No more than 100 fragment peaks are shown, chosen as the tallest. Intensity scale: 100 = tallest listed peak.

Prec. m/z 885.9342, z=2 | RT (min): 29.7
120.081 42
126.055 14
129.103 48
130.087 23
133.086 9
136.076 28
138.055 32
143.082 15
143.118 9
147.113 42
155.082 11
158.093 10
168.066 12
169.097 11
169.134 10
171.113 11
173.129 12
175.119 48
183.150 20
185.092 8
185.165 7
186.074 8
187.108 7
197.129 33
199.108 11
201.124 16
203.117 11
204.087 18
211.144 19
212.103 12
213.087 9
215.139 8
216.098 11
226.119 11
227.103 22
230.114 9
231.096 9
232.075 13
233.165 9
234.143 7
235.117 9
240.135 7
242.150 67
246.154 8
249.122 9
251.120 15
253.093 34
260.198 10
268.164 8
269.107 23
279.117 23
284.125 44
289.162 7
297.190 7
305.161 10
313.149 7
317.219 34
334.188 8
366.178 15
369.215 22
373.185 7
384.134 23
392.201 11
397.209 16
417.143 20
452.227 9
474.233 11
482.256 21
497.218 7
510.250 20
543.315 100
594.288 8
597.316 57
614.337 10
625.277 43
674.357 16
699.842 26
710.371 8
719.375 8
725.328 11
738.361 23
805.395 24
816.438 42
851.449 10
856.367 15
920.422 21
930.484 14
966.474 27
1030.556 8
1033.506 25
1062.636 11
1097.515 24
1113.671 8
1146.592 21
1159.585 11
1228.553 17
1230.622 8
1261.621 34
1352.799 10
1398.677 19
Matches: {"AAVMHDILDMMPEGIK": "secure"}
Mods: none | Formula: C76H127N19O23S3 | Theoretical neutral mass: 1769.8514 Da | Error: +1.4 ppm | Explained intensity: 45% | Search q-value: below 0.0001 | Source protein: Pre-mRNA-processing-splicing factor 8 (PRPF8, Q6P2Q9) | Residues: 687-702 | Taxon: Homo sapiens | Neutral mass: 1769.854 Da | Order not fixed by the main ion series: P12-E13
Fragment ions: y1-H2O (129.10), y1-NH3 (130.09), b2 (143.08), y1 (147.11), b3 (242.15), y2 (260.20), internal PEG (284.13), y3 (317.22), internal HDI (366.18), internal MHD (384.13), internal PEGI (397.21), a5 (482.26), internal MHDI (497.22), b5 (510.25), y5 (543.32), b6 (625.28), y6 (674.36), y12++ (699.84), a7 (710.37), b7 (738.36), y7 (805.40), b8 (851.45), y8 (920.42), b9 (966.47), y9 (1033.51), b10 (1097.52), y10 (1146.59), b11 (1228.55), y11 (1261.62), y12 (1398.68)

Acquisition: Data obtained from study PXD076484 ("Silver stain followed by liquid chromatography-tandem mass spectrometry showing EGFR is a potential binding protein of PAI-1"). The sample was sourced from Homo sapiens. Conditions of this sample: strain: Panc-1; material: pancreatic ductal adenocarcinoma cells; treatment: pull-down with bait Flag-PAI-1; extract: anti-Flag immunoprecipitate. Digest: trypsin. Acquired on Q Exactive Plus with HCD.